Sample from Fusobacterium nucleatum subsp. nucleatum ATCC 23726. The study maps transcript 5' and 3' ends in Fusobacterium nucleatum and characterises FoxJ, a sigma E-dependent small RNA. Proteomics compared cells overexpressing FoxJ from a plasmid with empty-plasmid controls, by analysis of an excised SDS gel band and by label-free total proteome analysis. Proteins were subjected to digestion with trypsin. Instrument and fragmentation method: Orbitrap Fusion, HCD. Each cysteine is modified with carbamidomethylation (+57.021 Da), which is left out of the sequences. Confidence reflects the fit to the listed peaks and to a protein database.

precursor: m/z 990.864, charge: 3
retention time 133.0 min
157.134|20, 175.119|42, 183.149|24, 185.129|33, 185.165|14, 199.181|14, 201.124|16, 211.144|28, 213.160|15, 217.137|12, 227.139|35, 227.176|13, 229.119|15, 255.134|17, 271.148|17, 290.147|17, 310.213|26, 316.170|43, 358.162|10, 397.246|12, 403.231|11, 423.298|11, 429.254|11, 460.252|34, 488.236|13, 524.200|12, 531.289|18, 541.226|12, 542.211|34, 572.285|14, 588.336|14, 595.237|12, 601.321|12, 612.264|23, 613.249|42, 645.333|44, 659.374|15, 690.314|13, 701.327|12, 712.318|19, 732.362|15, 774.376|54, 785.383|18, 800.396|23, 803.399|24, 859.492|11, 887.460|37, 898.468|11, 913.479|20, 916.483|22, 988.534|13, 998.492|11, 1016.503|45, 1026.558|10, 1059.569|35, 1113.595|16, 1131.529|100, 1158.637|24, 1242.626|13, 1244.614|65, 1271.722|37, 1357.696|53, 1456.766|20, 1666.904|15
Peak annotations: 175.119 = y1 +R, 290.147 = y2 +D, 403.231 = y3 +I, 460.252 = y4 +G, 531.289 = y5 +A, 645.333 = y6 +N, 774.376 = y7 +E, 887.460 = y8 +I, 1016.503 = y9 +E, 1131.529 = y10 +D, 1244.614 = y11 +I, 1357.696 = y12 +L, 1456.766 = y13 +V, 1666.904 = y15 +PI, 185.129 = b2 +AL, 316.170 = b3 +M, 429.254 = b4 +I, 732.362 = b7 +SDT, 803.399 = b8 +A, 916.483 = b9 +I, 998.492 = y9-H2O, 785.383 = b8-H2O, 898.468 = b9-H2O, 157.134 = a2, 183.149 = internal PI-CO, 185.165 = internal IV-CO, 199.181 = internal IL-CO, 201.124 = internal IS, 211.144 = internal PI, 213.160 = internal IV, 227.176 = internal IL, 229.119 = internal ID, 310.213 = internal PIV, 358.162 = internal IDE, 397.246 = internal SPIV, 423.298 = internal PIVL
Candidate peptides: {"ALMISDTAILSTSPIVLIDEIENAGIDR": "99%"}
Protein: ABC transporter, ATP-binding protein (HMPREF0397_1694, D5REQ9)
Species: Fusobacterium nucleatum
Measured neutral mass: 2969.570 Da